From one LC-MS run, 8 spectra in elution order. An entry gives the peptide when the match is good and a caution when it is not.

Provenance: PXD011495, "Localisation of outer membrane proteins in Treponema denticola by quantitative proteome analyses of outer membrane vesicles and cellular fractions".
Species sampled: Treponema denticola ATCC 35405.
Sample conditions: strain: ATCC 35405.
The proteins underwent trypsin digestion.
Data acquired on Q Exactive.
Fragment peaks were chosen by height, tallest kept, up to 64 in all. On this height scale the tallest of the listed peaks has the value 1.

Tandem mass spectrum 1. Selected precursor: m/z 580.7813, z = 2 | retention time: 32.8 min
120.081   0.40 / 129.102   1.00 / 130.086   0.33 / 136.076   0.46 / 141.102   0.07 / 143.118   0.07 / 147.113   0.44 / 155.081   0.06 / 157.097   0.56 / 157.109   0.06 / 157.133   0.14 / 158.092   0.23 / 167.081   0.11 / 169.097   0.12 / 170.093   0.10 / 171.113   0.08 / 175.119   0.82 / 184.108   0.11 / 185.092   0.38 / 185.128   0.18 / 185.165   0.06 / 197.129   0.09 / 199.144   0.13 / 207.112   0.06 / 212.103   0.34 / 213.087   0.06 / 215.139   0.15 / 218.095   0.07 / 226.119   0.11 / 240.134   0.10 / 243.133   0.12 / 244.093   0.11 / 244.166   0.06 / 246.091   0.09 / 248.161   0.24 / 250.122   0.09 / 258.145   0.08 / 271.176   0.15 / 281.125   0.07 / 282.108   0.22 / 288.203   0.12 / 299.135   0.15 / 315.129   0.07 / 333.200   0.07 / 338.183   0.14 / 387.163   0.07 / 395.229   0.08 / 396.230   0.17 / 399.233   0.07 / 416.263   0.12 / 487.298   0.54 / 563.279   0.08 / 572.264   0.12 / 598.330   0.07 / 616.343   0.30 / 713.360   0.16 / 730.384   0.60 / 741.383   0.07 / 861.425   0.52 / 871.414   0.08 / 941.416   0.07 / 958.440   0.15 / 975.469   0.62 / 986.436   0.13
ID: SPNMNEAQLR picked at isotope +1, probability 99%
Chemical formula: C46H78N16O17S | Theoretical neutral mass: 1158.5452 Da | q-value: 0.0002 | Order not shown by the fragments: S1-P2
Annotation: [(157.097, "a2"), (157.109, "y1-H2O"), (158.092, "y1-NH3"), (167.081, "b2-H2O"), (175.119, "y1"), (184.108, "int PN-CO"), (185.092, "b2"), (212.103, "int PN"), (218.095, "int NM-CO"), (244.093, "int NE"), (246.091, "int NM"), (271.176, "y2-NH3"), (281.125, "b3-H2O"), (282.108, "b3-NH3"), (288.203, "y2"), (299.135, "b3"), (315.129, "int NEA"), (399.233, "y3-NH3"), (416.263, "y3"), (487.298, "y4"), (598.330, "y5-H2O"), (616.343, "y5"), (713.360, "y6-NH3"), (730.384, "y6"), (861.425, "y7"), (958.440, "y8-NH3"), (975.469, "y8")]

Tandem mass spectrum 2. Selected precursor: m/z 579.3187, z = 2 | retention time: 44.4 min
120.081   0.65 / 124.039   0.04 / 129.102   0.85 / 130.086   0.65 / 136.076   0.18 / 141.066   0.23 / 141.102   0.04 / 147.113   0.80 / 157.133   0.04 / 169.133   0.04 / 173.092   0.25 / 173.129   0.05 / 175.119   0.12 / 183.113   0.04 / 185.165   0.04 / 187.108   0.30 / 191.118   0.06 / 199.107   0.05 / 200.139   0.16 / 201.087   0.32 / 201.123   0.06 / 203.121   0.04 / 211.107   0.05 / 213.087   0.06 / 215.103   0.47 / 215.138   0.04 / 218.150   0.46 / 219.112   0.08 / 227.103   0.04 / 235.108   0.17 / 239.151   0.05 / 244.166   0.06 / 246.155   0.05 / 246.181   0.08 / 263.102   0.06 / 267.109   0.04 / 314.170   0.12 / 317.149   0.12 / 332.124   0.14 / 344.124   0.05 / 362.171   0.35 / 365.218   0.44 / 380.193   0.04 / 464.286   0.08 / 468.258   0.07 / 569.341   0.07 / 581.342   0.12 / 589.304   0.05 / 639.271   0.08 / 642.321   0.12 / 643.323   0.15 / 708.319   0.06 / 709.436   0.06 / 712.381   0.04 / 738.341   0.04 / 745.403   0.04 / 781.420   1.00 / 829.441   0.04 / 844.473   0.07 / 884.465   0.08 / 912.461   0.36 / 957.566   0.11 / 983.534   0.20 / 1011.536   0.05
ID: GE(+14.02)LVRPDMVK, probability 90%
Chemical formula: C50H88N14O15S | Theoretical neutral mass: 1156.6274 Da | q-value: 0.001 | Order not shown by the fragments: G1-E2, P6-D7
Annotation: [(129.102, "y1-H2O"), (130.086, "y1-NH3"), (147.113, "y1"), (173.092, "a2"), (201.087, "b2"), (246.181, "y2"), (314.170, "b3"), (468.258, "int VRPD"), (569.341, "b5"), (589.304, "y5"), (745.403, "y6"), (781.420, "b7"), (844.473, "y7"), (884.465, "a8"), (912.461, "b8"), (983.534, "a9"), (1011.536, "b9")]

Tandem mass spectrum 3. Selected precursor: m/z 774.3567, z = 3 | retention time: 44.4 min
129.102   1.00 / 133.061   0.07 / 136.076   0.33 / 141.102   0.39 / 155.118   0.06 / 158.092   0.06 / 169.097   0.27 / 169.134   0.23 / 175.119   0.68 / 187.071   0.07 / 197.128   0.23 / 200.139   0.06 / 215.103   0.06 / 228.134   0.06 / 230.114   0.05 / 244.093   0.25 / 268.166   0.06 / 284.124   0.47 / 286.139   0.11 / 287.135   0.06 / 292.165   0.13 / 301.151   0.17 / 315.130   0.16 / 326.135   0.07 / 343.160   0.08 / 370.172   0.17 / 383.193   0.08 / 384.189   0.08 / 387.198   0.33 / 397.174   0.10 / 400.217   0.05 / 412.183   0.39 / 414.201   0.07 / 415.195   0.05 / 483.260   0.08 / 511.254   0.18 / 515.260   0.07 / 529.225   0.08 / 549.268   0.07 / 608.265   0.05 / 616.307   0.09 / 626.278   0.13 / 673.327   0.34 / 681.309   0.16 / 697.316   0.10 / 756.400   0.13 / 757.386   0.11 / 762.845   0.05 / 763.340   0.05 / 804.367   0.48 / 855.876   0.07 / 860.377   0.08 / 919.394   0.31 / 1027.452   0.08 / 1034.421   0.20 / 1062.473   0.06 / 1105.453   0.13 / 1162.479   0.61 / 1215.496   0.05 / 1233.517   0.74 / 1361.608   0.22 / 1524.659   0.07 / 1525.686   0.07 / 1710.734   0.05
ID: VPADQVDAYKAGADDMGTQPDR picked at isotope +1, probability 99%
Chemical formula: C96H150N28O37S | Theoretical neutral mass: 2319.0437 Da | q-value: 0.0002 | Order not shown by the fragments: V1-P2, D7-A8, P20-D21
Annotation: [(136.076, "Imm-Y"), (141.102, "int PA-CO"), (158.092, "y1-NH3"), (169.097, "int PA"), (169.134, "a2"), (175.119, "y1"), (187.071, "int AD"), (197.128, "b2"), (200.139, "int KA"), (215.103, "int VD"), (228.134, "int QV"), (230.114, "int TQ"), (244.093, "int DQ"), (268.166, "b3"), (284.124, "int PAD"), (286.139, "int VDA"), (287.135, "int GTQ"), (292.165, "int YK"), (315.130, "int ADQ"), (343.160, "int DQV"), (370.172, "y3-NH3"), (383.193, "b4"), (384.189, "int GTQP"), (387.198, "y3"), (412.183, "int PADQ"), (414.201, "int ADQV"), (483.260, "a5"), (511.254, "b5"), (515.260, "y4"), (616.307, "y5"), (626.278, "int PADQVD"), (673.327, "y6"), (681.309, "y13^2+"), (762.845, "y14^2+"), (763.340, "y14^2+ isotope"), (804.367, "y7"), (855.876, "y16^2+"), (919.394, "y8"), (1034.421, "y9"), (1062.473, "y20^2+"), (1105.453, "y10"), (1162.479, "y11"), (1215.496, "y12-H2O"), (1233.517, "y12"), (1361.608, "y13"), (1710.734, "y16")]

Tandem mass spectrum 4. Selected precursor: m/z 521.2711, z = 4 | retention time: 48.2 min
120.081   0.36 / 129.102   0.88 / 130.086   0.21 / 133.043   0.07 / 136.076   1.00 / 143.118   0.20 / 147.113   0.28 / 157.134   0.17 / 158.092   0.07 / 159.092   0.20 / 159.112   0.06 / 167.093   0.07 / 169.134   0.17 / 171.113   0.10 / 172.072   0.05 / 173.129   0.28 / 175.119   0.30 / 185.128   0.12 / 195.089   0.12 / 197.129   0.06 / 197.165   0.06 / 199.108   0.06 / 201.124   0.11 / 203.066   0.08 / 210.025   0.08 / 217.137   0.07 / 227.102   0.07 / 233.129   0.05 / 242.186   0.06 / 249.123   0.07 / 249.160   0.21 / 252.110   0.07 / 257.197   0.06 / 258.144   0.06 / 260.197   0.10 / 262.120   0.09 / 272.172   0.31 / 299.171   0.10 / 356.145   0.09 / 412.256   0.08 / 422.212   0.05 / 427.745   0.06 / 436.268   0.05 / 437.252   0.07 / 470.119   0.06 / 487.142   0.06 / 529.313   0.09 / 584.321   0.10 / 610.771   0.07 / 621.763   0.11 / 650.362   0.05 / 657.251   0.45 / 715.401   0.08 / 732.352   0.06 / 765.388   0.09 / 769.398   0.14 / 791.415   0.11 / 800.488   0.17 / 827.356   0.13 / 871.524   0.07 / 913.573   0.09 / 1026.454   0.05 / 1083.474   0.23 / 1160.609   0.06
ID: SLGNC(+57.02)IYISDSPEEIKKK picked at isotope +1, probability 75%
Annotation: [(129.102, "y1-H2O"), (130.086, "y1-NH3"), (133.043, "Imm-C(cam)"), (136.076, "Imm-Y"), (147.113, "y1"), (173.129, "a2"), (201.124, "b2"), (257.197, "y2-H2O"), (258.144, "b3"), (356.145, "int PEE"), (427.745, "y7-NH3^2+"), (436.268, "y7^2+"), (871.524, "y7"), (1160.609, "y10")]

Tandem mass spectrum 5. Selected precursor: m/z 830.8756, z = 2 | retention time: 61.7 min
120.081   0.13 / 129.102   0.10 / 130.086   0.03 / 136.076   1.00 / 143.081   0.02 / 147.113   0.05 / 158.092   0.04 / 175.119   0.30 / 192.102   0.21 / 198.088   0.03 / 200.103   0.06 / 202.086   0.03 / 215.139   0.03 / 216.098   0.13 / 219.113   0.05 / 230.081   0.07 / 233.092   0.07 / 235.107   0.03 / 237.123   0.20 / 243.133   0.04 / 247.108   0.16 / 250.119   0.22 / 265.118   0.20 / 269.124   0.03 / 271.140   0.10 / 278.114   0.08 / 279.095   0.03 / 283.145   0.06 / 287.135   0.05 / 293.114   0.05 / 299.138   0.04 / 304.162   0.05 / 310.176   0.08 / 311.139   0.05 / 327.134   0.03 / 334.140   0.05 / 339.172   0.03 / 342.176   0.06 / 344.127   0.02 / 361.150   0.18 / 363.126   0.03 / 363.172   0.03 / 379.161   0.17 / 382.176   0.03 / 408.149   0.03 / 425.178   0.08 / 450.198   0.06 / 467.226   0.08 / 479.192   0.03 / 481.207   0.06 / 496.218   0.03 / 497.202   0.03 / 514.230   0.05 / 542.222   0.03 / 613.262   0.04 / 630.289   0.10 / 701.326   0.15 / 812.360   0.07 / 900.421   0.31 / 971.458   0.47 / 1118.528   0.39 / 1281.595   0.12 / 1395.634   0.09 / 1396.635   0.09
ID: YTNYFAAQAYYER picked at isotope +1, probability 99%
Chemical formula: C78H102N18O23 | Theoretical neutral mass: 1658.7365 Da | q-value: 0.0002 | Order not shown by the fragments: Y1-T2, A7-Q8
Annotation: [(120.081, "Imm-F"), (136.076, "Imm-Y"), (143.081, "int AA"), (158.092, "y1-NH3"), (175.119, "y1"), (198.088, "int TN-H2O"), (200.103, "int AQ"), (216.098, "int TN"), (219.113, "int FA"), (235.107, "int AY"), (237.123, "a2"), (247.108, "b2-H2O"), (250.119, "int NY-CO"), (265.118, "b2"), (271.140, "int AAQ"), (278.114, "int NY"), (283.145, "int YF-CO"), (287.135, "y2-NH3"), (293.114, "int YE"), (299.138, "int YY-CO"), (304.162, "y2"), (311.139, "int YF"), (327.134, "int YY"), (342.176, "int AAQA"), (361.150, "b3-H2O"), (379.161, "b3"), (382.176, "int YFA"), (450.198, "y3-NH3"), (467.226, "y3"), (496.218, "int NYFA"), (514.230, "a4"), (542.222, "b4"), (613.262, "y4-NH3"), (630.289, "y4"), (701.326, "y5"), (812.360, "y6-NH3"), (900.421, "y7"), (971.458, "y8"), (1118.528, "y9"), (1281.595, "y10"), (1395.634, "y11"), (1396.635, "y11 isotope")]

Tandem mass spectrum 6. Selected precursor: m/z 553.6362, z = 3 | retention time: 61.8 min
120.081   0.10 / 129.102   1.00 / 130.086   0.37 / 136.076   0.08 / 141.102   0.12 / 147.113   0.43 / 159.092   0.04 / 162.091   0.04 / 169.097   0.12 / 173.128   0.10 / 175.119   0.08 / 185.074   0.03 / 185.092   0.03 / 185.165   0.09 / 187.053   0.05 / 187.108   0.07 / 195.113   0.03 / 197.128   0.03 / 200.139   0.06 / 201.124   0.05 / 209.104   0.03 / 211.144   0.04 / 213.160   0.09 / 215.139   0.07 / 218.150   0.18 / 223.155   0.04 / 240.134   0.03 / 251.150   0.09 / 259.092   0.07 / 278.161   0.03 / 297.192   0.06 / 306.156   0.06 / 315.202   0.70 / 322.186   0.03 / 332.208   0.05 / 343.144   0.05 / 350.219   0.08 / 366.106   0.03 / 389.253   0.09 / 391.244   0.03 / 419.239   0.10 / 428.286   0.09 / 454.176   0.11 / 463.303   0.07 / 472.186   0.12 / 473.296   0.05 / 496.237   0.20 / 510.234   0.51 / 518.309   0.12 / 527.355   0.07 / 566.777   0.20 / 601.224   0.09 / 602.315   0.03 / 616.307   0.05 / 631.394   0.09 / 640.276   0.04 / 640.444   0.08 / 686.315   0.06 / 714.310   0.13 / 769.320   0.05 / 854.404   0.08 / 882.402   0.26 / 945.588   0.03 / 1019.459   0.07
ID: C(+39.99)AKEELPAHLVIPAK, probability 70%
Annotation: [(129.102, "y1-H2O"), (130.086, "y1-NH3"), (141.102, "int PA-CO"), (147.113, "y1"), (169.097, "int PA"), (185.165, "int LV-CO"), (187.053, "a2"), (200.139, "y2-H2O"), (201.124, "y2-NH3"), (209.104, "int AH"), (211.144, "int LP"), (213.160, "int LV"), (218.150, "y2"), (223.155, "int HL-CO"), (251.150, "int HL"), (259.092, "int EE"), (297.192, "y3-H2O"), (306.156, "int PAH"), (315.202, "y3"), (322.186, "int AHL"), (343.144, "b3"), (350.219, "int HLV"), (389.253, "y7^2+"), (419.239, "int LPAH"), (428.286, "y4"), (454.176, "b4-H2O"), (463.303, "int HLVI"), (472.186, "b4"), (473.296, "y9^2+"), (510.234, "b9^2+"), (518.309, "int PAHLV"), (527.355, "y5"), (566.777, "b10^2+"), (601.224, "b5"), (616.307, "b11^2+"), (631.394, "int PAHLVI"), (640.444, "y6"), (686.315, "a6"), (714.310, "b6"), (854.404, "a8"), (882.402, "b8"), (945.588, "y9"), (1019.459, "b9")]

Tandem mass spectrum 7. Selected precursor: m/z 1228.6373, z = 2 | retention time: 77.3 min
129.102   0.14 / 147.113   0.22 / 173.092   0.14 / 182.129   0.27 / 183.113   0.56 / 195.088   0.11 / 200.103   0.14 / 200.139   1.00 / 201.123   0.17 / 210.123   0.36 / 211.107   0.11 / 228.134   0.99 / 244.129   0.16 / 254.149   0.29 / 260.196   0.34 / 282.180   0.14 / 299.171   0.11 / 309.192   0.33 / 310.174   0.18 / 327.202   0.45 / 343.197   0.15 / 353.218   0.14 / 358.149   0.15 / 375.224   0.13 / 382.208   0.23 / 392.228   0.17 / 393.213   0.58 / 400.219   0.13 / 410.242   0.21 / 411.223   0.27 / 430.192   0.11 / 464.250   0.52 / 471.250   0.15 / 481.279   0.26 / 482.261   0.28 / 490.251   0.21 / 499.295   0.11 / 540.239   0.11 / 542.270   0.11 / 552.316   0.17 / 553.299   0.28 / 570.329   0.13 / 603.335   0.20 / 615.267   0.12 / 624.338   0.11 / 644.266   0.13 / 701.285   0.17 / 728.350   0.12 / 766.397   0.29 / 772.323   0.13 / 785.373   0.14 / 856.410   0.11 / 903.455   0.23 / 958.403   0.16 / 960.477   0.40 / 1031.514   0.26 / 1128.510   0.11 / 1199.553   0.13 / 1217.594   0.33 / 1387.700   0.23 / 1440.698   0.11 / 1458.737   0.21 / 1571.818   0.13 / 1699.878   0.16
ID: QVVTAAADGALAGIWAGHYIDDIK picked at isotope +1, probability 99%
Chemical formula: C111H171N29O34 | Theoretical neutral mass: 2454.2543 Da | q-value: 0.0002 | Order not shown by the fragments: Q1-V2, T4-A6, A7-D8, G9-A10, G13-I14
Annotation: [(129.102, "y1-H2O"), (147.113, "y1"), (173.092, "int TA"), (183.113, "int VT-H2O"), (195.088, "int GH"), (200.139, "a2"), (201.123, "int VT"), (210.123, "b2-H2O"), (211.107, "b2-NH3"), (228.134, "b2"), (244.129, "int TAA"), (260.196, "y2"), (309.192, "b3-H2O"), (310.174, "b3-NH3"), (327.202, "b3"), (343.197, "int VTAA"), (358.149, "int GHY"), (375.224, "y3"), (410.242, "b4-H2O"), (411.223, "b4-NH3"), (481.279, "b5-H2O"), (482.261, "b5-NH3"), (490.251, "y4"), (552.316, "b6-H2O"), (553.299, "b6-NH3"), (570.329, "b6"), (603.335, "y5"), (624.338, "b7-NH3"), (766.397, "y6"), (903.455, "y7"), (960.477, "y8"), (1031.514, "y9"), (1217.594, "y10"), (1387.700, "y12"), (1458.737, "y13"), (1571.818, "y14"), (1699.878, "y16")]

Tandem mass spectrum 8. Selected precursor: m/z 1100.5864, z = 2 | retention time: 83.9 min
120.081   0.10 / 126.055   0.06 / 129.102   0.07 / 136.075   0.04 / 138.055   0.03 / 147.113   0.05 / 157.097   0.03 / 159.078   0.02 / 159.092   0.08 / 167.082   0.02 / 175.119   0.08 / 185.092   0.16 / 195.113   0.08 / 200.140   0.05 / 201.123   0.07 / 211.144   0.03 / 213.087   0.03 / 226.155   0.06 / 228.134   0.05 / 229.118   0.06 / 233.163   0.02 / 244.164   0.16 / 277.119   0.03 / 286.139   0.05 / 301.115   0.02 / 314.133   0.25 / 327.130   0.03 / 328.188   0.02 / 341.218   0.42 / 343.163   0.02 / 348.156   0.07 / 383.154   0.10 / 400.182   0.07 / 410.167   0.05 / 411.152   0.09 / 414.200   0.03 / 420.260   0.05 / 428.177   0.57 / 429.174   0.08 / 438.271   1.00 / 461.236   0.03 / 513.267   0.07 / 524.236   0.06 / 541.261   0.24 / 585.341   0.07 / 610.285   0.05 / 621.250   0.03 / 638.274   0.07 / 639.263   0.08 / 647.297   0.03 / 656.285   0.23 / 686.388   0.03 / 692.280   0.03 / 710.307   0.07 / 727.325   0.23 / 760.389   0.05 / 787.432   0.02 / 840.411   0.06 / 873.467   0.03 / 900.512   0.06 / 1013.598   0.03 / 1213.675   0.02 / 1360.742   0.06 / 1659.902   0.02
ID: (+26.02)-TGENIDALFEAIITTFPPPK, probability 85%
Theoretical neutral mass: 2199.1463 Da | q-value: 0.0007 | Order not shown by the fragments: T1-G2, E10-A11
Annotation: [(120.081, "Imm-F"), (129.102, "y1-H2O"), (147.113, "y1"), (157.097, "a2"), (167.082, "b2-H2O"), (185.092, "b2"), (195.113, "int PP"), (200.140, "int NI-CO"), (201.123, "int ID-CO"), (226.155, "y2-H2O"), (228.134, "int NI"), (229.118, "int ID"), (244.164, "y2"), (277.119, "int FE"), (286.139, "a3"), (301.115, "int GEN"), (314.133, "b3"), (341.218, "y3"), (343.163, "int NID"), (348.156, "int FEA"), (400.182, "a4"), (410.167, "b4-H2O"), (411.152, "b4-NH3"), (414.200, "int GENI"), (420.260, "y4-H2O"), (428.177, "b4"), (438.271, "y4"), (461.236, "int ALFE"), (513.267, "a5"), (524.236, "b5-NH3"), (541.261, "b5"), (585.341, "y5"), (638.274, "b6-H2O"), (639.263, "b6-NH3"), (656.285, "b6"), (686.388, "y6"), (710.307, "b7-NH3"), (727.325, "b7"), (787.432, "y7"), (840.411, "b8"), (900.512, "y8"), (1013.598, "y9"), (1213.675, "y11"), (1360.742, "y12"), (1659.902, "y15")]